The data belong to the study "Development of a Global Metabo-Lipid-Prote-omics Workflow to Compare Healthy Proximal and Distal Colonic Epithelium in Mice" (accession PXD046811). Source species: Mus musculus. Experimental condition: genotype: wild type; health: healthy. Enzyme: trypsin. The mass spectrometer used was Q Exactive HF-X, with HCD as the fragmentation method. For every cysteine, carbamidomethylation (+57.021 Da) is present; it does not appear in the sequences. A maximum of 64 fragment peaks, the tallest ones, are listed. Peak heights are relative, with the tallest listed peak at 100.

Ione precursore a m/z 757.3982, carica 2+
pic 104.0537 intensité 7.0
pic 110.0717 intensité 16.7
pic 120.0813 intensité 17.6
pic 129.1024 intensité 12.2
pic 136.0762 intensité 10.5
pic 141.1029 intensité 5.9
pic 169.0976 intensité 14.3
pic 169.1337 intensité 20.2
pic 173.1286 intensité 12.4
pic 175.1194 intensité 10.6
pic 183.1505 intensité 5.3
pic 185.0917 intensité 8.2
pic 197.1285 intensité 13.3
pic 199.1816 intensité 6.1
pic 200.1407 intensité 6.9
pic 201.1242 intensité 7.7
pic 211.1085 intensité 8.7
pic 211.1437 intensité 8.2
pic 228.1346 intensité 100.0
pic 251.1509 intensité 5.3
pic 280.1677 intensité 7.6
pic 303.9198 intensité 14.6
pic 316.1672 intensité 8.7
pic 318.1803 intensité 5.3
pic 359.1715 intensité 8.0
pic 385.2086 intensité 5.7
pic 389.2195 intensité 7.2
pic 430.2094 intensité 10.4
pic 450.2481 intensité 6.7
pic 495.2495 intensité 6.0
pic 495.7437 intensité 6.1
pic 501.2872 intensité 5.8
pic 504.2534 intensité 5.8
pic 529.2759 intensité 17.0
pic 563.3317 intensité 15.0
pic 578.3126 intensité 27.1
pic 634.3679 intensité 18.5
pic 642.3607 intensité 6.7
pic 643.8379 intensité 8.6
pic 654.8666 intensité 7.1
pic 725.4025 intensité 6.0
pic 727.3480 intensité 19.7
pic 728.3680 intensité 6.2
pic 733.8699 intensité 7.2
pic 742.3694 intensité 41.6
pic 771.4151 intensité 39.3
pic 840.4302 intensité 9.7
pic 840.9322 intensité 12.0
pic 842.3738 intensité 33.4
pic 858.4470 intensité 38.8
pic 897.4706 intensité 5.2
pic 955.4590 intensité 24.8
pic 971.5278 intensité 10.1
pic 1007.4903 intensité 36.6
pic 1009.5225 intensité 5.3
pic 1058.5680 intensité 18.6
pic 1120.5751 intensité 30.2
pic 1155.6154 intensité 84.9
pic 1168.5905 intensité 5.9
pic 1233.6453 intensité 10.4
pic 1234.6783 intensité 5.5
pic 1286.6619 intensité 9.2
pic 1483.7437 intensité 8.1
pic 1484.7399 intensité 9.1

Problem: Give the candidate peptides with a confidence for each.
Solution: INMPSLSPAELWR
Certainty: 0.99

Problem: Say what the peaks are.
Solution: 175.1194 y1, 771.4151 y6, 858.4470 y7, 971.5278 y8, 1058.5680 y9, 1155.6154 y10, 578.3126 y10(2+), 1286.6619 y11, 643.8379 y11(2+), 228.1346 b2, 359.1715 b3, 840.4302 b8, 211.1085 b2-17, 200.1407 a2, 385.2086 int. PSLS, 104.0537 imm. M

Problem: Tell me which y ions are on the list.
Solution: y1, y6, y7, y8, y9, y10 and y11.